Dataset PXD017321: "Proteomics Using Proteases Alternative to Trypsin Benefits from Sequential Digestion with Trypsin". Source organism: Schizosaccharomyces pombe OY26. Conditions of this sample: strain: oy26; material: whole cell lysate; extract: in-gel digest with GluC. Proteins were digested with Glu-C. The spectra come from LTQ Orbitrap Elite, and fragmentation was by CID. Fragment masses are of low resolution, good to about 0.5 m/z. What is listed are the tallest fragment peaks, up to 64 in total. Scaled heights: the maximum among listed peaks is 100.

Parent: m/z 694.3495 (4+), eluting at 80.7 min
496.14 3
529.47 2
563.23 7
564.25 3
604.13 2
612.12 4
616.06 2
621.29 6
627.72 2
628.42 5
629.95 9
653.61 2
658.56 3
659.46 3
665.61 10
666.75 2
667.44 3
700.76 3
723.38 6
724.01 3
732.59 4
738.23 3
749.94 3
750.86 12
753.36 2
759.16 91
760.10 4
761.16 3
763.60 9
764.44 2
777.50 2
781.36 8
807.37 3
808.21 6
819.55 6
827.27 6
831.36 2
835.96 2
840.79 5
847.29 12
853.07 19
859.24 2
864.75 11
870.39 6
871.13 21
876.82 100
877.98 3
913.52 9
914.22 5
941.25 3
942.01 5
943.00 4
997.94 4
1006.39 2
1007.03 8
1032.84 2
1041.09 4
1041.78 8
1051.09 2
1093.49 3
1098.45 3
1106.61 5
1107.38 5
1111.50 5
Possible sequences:
* QVQIWRRSYDIAPPN[Deamidated]GESLKDTAE, probable, 90%
Molecular formula: C121H188N34O41
Calculated mass: 2773.3671 Da
Precursor mass error: +0.6 ppm
Intensity explained: 49%
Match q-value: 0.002
Protein: Phosphoglycerate mutase (gpm1, P36623)
Taxon: Schizosaccharomyces pombe
Precursor neutral mass: 2773.369 Da
Fragment matches: 563.23 y5, 629.95 y12^2, 759.16 b12^2, 913.52 b15^2 +PPN[Deamidated], 853.07 b22^3, 876.82 b23^3 +A, 763.60 y7 or y20-18^3, 564.25 y5 13C